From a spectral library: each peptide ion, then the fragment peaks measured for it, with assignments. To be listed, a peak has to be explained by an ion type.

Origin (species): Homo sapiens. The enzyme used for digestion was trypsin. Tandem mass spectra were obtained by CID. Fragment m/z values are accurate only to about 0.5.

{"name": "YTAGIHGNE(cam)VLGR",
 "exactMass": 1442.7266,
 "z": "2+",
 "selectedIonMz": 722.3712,
 "ms2": [[444.3,48,"y4"],[469.8,107,"y8²⁺"],[478.3,32,"a5"],[554.9,199,"y10²⁺"],[590.4,406,"y11²⁺"],[630.4,22,"y5"],[643.4,68,"b6"],[700.5,81,"b7"],[713.5,999,"precursor-H2O²⁺"],[744.4,40,"y6"],[801.4,148,"y7"],[802.5,49,"y7 iso1"],[938.5,268,"y8"],[939.5,108,"y8 iso1"],[1000.5,36,"b9"],[1099.6,28,"b10"],[1108.7,41,"y10"],[1109.6,21,"y10 iso1"],[1212.6,32,"b11"]]}
Estimated confidence: 90%